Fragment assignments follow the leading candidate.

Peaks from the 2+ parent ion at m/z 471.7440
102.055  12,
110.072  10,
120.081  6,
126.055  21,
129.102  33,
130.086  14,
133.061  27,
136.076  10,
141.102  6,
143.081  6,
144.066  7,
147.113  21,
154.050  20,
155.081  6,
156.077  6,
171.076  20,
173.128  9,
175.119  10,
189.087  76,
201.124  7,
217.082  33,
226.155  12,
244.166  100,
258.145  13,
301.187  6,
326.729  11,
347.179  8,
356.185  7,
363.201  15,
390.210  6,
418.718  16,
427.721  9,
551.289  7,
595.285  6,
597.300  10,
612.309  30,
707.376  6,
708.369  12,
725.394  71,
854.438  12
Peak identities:
- y(1), 133.061
- b(6)++, 356.185
- b(6)-H2O++, 347.179
- imm. H, 110.072
ID: KC[Carbamidomethyl]HIATVN (0.55); else none of these (0.45)

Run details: The digestion used trypsin. Fragmentation by HCD; spectra measured on Q Exactive HF.